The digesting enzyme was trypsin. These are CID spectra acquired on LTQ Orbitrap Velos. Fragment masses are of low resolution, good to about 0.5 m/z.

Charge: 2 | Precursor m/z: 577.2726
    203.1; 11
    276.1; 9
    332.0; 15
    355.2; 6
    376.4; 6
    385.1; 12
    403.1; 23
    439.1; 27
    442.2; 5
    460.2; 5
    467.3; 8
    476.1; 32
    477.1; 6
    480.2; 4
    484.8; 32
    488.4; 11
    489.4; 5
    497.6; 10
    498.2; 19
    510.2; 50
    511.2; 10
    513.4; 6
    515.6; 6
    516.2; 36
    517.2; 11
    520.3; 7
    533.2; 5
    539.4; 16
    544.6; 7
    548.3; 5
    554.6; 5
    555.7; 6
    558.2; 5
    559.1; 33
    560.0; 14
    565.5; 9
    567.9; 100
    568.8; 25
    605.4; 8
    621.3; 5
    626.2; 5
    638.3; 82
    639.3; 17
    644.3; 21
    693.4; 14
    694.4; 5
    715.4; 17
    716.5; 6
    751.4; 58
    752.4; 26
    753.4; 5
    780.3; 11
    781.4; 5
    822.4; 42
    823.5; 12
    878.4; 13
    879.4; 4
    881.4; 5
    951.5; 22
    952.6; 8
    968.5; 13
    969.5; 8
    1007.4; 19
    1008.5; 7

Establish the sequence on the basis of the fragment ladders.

The precursor ion at m/z 577.2726 carries charge 2+, so its neutral mass is 1152.531 Da.

y fragments, read from the C-terminus, starting with one water and one proton (19.018):
y2 276.1: +257.1 = tentatively A + W, or E + K/Q, or R + T, order unknown
y3 439.1: +163.0 = Y
y4 510.2: +71.1 = A
y5 638.3: +128.1 = K/Q
y6 751.4: +113.1 = L/I
y7 822.4: +71.0 = A
y8 951.5: +129.1 = E
The last y ion falls 202.0 short of MH+, which corresponds to tentatively A + M, or C + V, or D + S, or T + T, order unknown

b ions, from the N-terminus, starting at a proton (1.007):
b2 203.1: +202.1 = tentatively A + M, or C + V, or D + S, or T + T, order unknown
b3 332.0: +128.9 = E
b4 403.1: +71.1 = A
b5 516.2: +113.1 = L/I
b6 644.3: +128.1 = K/Q
b7 715.4: +71.1 = A
b8 878.4: +163.0 = Y
b9 1007.4: +129.0 = E
Delta (MH+ - H2O - last b): 128.1 = K/Q

Putting the steps together: (202.1 Da)EAL(K/Q)AYE(K/Q). This is not a full sequence. L = Leu or Ile.

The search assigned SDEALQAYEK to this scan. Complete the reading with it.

202.1 = SD (calculated 202.059)
Its calculated mass is 1152.530 Da, and the precursor gives 1152.531.

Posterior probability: 0.99
Fragment annotation: precursor-H2O++ = 567.9 | y5+ = 638.3 | y6+ = 751.4 | y4+ = 510.2 | y7+ = 822.4 | b5+ = 516.2 | y8++ = 476.1 | y3+ = 439.1 | y6+ 13C = 752.4 | b4+ = 403.1 | y8+ = 951.5 | b6+ = 644.3 | b9+ = 1007.4 | b5-H2O+ = 498.2 | b7+ = 715.4 | y5+ 13C = 639.3 | b3+ = 332.0 | b8+ = 878.4 | y7+ 13C = 823.5 | b4-H2O+ = 385.1 | b2+ = 203.1 | b5+ 13C = 517.2 | y4+ 13C = 511.2 | y2+ = 276.1 | y8+ 13C = 952.6 | b9+ 13C = 1008.5 | b7+ 13C = 716.5 | y6++ = 376.4 | b6-H2O+ = 626.2 | y5-NH3+ = 621.3 | b8+ 13C = 879.4